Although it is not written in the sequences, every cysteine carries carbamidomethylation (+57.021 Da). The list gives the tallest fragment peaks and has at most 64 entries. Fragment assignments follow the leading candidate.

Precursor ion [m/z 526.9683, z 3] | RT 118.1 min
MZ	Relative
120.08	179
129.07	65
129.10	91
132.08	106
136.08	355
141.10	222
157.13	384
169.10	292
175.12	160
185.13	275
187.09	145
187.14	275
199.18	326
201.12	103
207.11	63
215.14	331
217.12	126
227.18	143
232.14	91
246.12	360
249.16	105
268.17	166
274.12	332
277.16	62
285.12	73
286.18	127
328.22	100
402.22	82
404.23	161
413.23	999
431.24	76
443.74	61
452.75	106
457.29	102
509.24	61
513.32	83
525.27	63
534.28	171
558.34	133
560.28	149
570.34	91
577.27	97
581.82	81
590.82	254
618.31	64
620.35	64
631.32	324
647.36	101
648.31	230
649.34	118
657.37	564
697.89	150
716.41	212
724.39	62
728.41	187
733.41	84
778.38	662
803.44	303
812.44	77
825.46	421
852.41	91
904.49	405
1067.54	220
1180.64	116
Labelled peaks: [(457.29, "y4"), (558.34, "y5 +T"), (716.41, "y7 +GT"), (803.44, "y8 +S"), (402.22, "y8²⁺"), (904.49, "y9 +T"), (452.75, "y9²⁺"), (1067.54, "y10 +Y"), (534.28, "y10²⁺"), (1180.64, "y11 +I"), (590.82, "y11²⁺"), (647.36, "y12²⁺ +L"), (697.89, "y13²⁺ +T"), (733.41, "y14²⁺ +A"), (185.13, "b2 +LA"), (286.18, "b3 +T"), (129.10, "y1-H2O"), (443.74, "y9-H2O²⁺"), (525.27, "y10-H2O²⁺"), (581.82, "y11-H2O²⁺"), (724.39, "y14-H2O²⁺"), (268.17, "b3-H2O"), (157.13, "a2"), (328.22, "int TLI"), (136.08, "imm Y")]
Candidate sequences:
- LATLIYTSGTTGRPK [0.99]
Modifications: none
Calculated mass: 1577.8777 Da
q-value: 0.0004
Measured neutral mass: 1577.883 Da
Order not shown by the fragments: G9-T10, G12-K15

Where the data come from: Experimental condition: organism: Synechococcus; treatment: cyanophage infection. enzyme=trypsin. Spectra from Q Exactive, fragmentation method HCD.